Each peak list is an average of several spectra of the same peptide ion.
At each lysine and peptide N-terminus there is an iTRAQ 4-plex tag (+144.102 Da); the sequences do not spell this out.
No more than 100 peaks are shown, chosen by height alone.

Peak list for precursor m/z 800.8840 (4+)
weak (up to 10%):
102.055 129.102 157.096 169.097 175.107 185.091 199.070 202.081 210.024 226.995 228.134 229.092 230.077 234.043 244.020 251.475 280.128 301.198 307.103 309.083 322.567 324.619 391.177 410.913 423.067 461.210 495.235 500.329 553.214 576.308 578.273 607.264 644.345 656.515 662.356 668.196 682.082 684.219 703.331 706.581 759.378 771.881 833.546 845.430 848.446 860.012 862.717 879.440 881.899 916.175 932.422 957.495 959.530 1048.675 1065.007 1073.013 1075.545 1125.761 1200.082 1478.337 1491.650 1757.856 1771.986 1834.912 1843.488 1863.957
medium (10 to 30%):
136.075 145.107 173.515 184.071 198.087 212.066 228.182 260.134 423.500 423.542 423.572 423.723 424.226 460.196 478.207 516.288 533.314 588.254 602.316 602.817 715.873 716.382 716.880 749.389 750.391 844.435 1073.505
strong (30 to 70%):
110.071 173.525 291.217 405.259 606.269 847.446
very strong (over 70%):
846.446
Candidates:
1. DMSQPLDKINEQSEGS[Phospho]NLPSEQNK, probability 0.65
2. DMSQPLDKINEQS[Phospho]EGSNLPSEQNK, probability 0.30
Localization is not certain.
Peak labels (top candidate): immonium E at 102.055, whole tag at 145.107, b1 at 260.134, y1 at 291.217, b2 at 391.177, y2 at 405.259, y6++ at 423.723, y6++ isotope at 424.226, b3-H2O at 460.196, b3 at 478.207, internal-KIN at 500.329, y3-NH3 at 516.288, y3 at 533.314, a4 at 578.273, b4-H2O at 588.254, b8++ at 602.316, b8++ isotope at 602.817, b4 at 606.269, b4 isotope at 607.264, y4-H2O at 644.345, y4 at 662.356, b5 at 703.331, b10++ at 715.873, b10++ isotope at 716.382, b10++ 2nd isotope at 716.880, y5 at 749.389, y5 isotope at 750.391, b11-NH3++ at 771.881, b12++ at 844.435, y6 at 846.446, y6 isotope at 847.446, y6 2nd isotope at 848.446, b13-NH3++ at 879.440, y7 at 959.530, b13-NH3 at 1757.856

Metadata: Organism of origin: Plasmodium falciparum. Note that fragmentation was by HCD.